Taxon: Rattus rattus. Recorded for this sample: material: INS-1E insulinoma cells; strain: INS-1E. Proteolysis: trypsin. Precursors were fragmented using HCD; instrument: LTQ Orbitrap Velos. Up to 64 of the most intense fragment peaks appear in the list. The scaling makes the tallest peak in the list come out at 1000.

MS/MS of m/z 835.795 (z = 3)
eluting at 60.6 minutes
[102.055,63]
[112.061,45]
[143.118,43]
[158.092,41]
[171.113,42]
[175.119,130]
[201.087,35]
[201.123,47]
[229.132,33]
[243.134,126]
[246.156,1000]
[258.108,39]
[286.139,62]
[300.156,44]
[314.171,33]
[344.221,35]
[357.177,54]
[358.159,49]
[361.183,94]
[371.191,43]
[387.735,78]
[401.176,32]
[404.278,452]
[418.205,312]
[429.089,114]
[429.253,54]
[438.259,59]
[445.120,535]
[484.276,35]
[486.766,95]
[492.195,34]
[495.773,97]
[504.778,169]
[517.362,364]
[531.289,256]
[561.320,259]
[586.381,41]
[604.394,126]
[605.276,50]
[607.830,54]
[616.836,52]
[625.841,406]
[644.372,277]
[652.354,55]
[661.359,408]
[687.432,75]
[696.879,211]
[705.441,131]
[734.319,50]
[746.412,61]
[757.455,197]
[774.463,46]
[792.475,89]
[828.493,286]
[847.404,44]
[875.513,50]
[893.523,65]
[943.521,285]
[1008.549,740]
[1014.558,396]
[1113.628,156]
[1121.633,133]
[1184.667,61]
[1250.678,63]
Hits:
* [iTRAQ8plex]-VLSTSTDLEAAVADALLLGDAR, 0.99
Chemical formula: C101[13C]7H185N28[15N]O38
Calculated monoisotopic mass: 2504.3641 Da
Intensity explained: 69%
Cleavages seen: 21 of 21
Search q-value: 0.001
Source protein: Cytoplasmic linker associated protein 1 (Clasp1, F1LNQ9)
Residues whose order the peaks leave open: none
Peak labels:
m/z 175.119: y(1)
m/z 246.156: y(2)
m/z 361.183: y(3)
m/z 418.205: y(4)
m/z 531.289: y(5)
m/z 644.372: y(6)
m/z 757.455: y(7)
m/z 828.493: y(8)
m/z 943.521: y(9)
m/z 1014.558: y(10)
m/z 1113.628: y(11)
m/z 1184.667: y(12)
m/z 404.278: b(1)
m/z 517.362: b(2)
m/z 604.394: b(3)
m/z 705.441: b(4)
m/z 792.475: b(5)
m/z 893.523: b(6)
m/z 1008.549: b(7)
m/z 1121.633: b(8)
m/z 1250.678: b(9)
m/z 158.092: y(1)-NH3
m/z 229.132: y(2)-NH3
m/z 401.176: y(4)-NH3
m/z 586.381: b(3)-H2O
m/z 687.432: b(4)-H2O
m/z 774.463: b(5)-H2O
m/z 875.513: b(6)-H2O
m/z 143.118: internal AV-CO
m/z 171.113: internal AV
m/z 201.087: internal EA
m/z 201.123: internal LS
m/z 243.134: internal LE
m/z 258.108: internal ADA
m/z 286.139: internal VAD
m/z 300.156: internal DAL
m/z 314.171: internal LEA
m/z 357.177: internal AVAD
m/z 358.159: internal DLE
m/z 371.191: internal EAAV
m/z 102.055: E immonium